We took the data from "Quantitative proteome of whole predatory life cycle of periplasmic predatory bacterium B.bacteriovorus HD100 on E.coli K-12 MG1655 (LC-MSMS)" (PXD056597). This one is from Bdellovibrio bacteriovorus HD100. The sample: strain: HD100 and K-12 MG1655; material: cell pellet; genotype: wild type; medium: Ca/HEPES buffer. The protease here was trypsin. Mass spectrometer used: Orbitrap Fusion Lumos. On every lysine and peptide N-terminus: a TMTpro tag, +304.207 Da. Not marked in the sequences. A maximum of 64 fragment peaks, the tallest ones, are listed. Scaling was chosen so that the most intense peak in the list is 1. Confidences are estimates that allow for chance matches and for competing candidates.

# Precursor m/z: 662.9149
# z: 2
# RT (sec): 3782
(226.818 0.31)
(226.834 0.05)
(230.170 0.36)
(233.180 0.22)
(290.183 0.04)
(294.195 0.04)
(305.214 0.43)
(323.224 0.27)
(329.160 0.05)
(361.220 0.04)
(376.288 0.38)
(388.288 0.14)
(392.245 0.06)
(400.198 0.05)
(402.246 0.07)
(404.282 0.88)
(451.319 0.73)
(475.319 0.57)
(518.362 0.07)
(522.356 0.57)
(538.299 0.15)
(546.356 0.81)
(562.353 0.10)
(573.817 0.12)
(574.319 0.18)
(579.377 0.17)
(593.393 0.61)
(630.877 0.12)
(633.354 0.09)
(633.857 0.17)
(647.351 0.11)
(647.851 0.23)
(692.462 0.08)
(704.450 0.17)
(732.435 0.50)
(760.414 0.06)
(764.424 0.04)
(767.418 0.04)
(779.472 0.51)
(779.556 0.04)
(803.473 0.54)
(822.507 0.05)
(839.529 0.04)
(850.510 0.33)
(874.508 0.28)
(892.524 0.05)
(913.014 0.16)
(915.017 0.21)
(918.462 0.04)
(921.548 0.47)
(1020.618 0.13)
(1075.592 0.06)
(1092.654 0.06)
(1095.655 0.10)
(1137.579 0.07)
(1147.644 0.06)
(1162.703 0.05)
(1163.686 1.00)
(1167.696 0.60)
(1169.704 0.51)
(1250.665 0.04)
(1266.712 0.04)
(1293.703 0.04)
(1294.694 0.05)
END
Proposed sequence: VAAWAAK
Assignment confidence: 99%
Modifications: only the fixed ones
Error: -0.6 ppm
Matched intensity: 53%
Cleavages seen: 6 of 6
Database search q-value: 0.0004
Source protein: Deoxyribodipyrimidine photolyase-class I (phr, Q6ML17)
Protein positions: 114-120
Observed mass: 1323.815 Da
Residues whose order the peaks leave open: none
Ions assigned: cleaved tag at 305.214 | AAW internal at 329.160 | a1 at 376.288 | AAWA internal at 400.198 | b1 at 404.282 | y1 at 451.319 | b2 at 475.319 | a3 at 518.362 | y2 at 522.356 | b3 at 546.356 | y3 at 593.393 | b4 at 732.435 | y4 at 779.472 | b5 at 803.473 | y5 at 850.510 | b6 at 874.508 | y6 at 921.548